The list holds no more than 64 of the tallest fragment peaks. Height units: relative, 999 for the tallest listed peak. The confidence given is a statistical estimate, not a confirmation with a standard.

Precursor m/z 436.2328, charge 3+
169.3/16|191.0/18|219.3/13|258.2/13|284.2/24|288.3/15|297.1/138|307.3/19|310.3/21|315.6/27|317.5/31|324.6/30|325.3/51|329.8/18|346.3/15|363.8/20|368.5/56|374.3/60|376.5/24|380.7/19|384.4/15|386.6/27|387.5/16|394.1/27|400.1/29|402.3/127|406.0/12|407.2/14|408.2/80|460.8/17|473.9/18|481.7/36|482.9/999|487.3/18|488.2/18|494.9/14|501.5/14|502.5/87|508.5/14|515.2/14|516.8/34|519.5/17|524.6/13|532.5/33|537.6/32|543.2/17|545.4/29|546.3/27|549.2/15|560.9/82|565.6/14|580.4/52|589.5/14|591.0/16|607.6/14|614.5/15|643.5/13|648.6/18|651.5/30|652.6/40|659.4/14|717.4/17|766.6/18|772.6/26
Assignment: EGGVTPWASFKK [99%]
Modifications: none
Formula: C61H91N15O17
Precursor error: +3.7 ppm
Backbone bonds with an ion: 4 of 11
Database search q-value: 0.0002
Precursor neutral mass: 1305.677 Da
Stretches of unproven order: E1-G2, T5-F10
Peak assignments: 482.9 y8^2, 532.5 y9^2 +V, 560.9 y10^2 +G, 516.8 b10^2

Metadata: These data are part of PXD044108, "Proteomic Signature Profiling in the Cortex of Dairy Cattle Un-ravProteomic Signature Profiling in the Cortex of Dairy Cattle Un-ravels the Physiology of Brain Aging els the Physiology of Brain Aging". The analysed material came from Bos taurus. SDS lysis, sonication, trypsin digestion on S-Trap filters; nanoUPLC C18 column, 201 min gradient, LTQ Orbitrap XL, DDA with CID top 10; label-free quantification. Sample conditions: material: brain cortex; health: healthy; treatment: adult (7-12 years). Protease: trypsin. Peptide fragmentation: CID. Fragment m/z values are accurate only to about 0.5.